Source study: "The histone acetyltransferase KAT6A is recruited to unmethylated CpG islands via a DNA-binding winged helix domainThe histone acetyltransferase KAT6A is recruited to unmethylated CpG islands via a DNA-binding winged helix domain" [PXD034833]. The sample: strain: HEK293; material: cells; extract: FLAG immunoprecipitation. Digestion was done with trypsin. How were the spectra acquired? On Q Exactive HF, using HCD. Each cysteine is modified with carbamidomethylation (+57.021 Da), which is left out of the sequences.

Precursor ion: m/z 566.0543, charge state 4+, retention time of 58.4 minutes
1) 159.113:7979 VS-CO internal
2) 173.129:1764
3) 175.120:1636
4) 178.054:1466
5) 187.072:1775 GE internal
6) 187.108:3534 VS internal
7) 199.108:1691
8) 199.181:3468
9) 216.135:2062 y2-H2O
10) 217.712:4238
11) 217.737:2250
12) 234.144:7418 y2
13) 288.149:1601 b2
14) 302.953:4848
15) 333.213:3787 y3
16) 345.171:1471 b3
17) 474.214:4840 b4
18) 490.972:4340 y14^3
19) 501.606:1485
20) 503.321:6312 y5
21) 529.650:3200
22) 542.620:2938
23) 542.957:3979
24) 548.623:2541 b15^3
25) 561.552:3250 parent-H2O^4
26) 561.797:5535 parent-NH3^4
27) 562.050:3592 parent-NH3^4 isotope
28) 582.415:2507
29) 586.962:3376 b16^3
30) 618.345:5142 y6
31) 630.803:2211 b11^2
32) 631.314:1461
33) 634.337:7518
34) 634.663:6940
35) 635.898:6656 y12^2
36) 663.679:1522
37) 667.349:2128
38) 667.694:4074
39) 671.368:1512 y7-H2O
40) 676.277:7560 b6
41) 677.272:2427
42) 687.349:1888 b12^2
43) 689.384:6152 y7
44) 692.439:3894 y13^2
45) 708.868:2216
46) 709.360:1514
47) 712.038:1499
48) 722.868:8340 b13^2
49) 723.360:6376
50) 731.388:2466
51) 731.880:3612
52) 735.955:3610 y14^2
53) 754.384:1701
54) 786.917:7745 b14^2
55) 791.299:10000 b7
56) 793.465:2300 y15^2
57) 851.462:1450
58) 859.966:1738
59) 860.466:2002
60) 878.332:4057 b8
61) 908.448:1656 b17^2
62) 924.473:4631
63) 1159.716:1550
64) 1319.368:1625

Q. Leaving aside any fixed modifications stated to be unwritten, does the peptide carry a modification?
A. No.

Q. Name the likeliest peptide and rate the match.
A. RMGESDDSILRLAKADGIVSK (0.99)

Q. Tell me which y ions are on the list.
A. y2, y3, y5, y6, y7, y12, y13, y14 and y15.

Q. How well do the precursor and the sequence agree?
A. Theory gives m/z 566.0534; the error is then +1.6 ppm.

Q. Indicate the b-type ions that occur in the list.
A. b2, b3, b4, b6, b7, b8, b11, b12, b13, b14, b15, b16 and b17.

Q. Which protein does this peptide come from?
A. Small ribosomal subunit protein eS21 (RPS21, P63220), residues 61 to 81.